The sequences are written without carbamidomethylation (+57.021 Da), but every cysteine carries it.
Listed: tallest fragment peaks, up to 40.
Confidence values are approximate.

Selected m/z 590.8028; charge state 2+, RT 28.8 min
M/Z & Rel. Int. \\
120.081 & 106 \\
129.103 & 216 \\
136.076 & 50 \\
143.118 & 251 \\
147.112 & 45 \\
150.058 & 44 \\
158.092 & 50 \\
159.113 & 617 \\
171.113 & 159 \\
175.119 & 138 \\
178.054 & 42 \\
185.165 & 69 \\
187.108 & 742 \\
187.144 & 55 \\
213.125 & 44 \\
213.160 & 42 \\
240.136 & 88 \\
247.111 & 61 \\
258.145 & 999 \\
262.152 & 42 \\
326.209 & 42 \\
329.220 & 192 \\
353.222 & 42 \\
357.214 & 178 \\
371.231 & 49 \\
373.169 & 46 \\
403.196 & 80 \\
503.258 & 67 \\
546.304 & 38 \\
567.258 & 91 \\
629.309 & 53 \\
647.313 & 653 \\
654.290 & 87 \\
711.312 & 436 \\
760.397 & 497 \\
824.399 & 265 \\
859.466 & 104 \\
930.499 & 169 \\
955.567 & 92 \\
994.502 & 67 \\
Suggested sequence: SVAVLGSGTM(ox)SR (prob. 0.99)
Precursor mass error: -0.6 ppm
Backbone bonds with an ion: 8 of 11
Neutral mass: 1179.591 Da
Fragment ions:
mz,ion
143.12,int VA-CO
158.09,y1-NH3
159.11,a2
171.11,int VA
175.12,y1
185.17,int VL-CO
187.11,b2
213.16,int VL
240.14,b3-H2O
258.15,b3
262.15,y2
329.22,a4
357.21,b4
503.26,y5-CH4SO
567.26,y5
647.31,y7-CH4SO
654.29,y6
711.31,y7
760.40,y8-CH4SO
824.40,y8
859.47,y9-CH4SO
930.50,y10-CH4SO
994.50,y10

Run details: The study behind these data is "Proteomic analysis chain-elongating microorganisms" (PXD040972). Recorded for this sample: organism: Clostridium kluyveri-dominated enrichment culture; material: cell pellet; medium: mineral medium. The proteins underwent trypsin digestion. Measured on Q Exactive (HCD).